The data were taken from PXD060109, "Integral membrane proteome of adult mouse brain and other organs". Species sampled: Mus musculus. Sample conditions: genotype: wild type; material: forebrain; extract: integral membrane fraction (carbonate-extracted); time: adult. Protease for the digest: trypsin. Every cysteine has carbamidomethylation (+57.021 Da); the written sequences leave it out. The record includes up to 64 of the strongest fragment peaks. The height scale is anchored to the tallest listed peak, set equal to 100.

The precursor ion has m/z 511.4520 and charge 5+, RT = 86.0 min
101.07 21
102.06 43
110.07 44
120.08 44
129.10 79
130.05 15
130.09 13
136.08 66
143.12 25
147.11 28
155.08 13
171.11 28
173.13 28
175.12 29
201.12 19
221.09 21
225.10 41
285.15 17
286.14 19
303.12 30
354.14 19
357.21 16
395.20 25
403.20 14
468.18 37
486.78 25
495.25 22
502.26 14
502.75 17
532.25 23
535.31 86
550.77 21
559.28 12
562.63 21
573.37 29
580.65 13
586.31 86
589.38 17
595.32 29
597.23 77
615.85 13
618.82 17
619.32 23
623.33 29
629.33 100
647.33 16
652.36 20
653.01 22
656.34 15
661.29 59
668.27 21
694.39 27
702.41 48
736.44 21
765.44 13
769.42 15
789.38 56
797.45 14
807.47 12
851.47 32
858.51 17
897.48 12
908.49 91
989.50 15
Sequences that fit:
1. SHENEAEALRGEIQSLKEENNR (99%)
Monoisotopic mass: 2552.2215 Da; Mass error: +0.8 ppm; Bond coverage: 14 of 21; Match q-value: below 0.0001; Protein match: Unconventional myosin-Va (Myo5a, Q99104); Protein positions: 1332-1353; Order not fixed by the main ion series: S1-H2, L9-I13, S15-L16
Fragment matches:
101.07 21 Q immonium
102.06 43 E immonium
110.07 44 H immonium
120.08 44 n/a
129.10 79 n/a
130.05 15 n/a
130.09 13 n/a
136.08 66 n/a
143.12 25 n/a
147.11 28 n/a
155.08 13 n/a
171.11 28 n/a
173.13 28 n/a
175.12 29 y1
201.12 19 n/a
221.09 21 n/a
225.10 41 b2
285.15 17 n/a
286.14 19 n/a
303.12 30 n/a
354.14 19 b3
357.21 16 n/a
395.20 25 y6²⁺
403.20 14 y3
468.18 37 b4
486.78 25 n/a
495.25 22 y8²⁺
502.26 14 n/a
502.75 17 n/a
532.25 23 y4
535.31 86 n/a
550.77 21 y9-NH3²⁺
559.28 12 y9²⁺
562.63 21 y14³⁺
573.37 29 n/a
580.65 13 n/a
586.31 86 y15³⁺
589.38 17 n/a
595.32 29 n/a
597.23 77 b5
615.85 13 n/a
618.82 17 n/a
619.32 23 n/a
623.33 29 n/a
629.33 100 y16³⁺
647.33 16 n/a
652.36 20 n/a
653.01 22 y17³⁺
656.34 15 n/a
661.29 59 y5
668.27 21 b6
694.39 27 n/a
702.41 48 n/a
736.44 21 n/a
765.44 13 n/a
769.42 15 n/a
789.38 56 y6
797.45 14 n/a
807.47 12 n/a
851.47 32 n/a
858.51 17 n/a
897.48 12 n/a
908.49 91 n/a
989.50 15 y8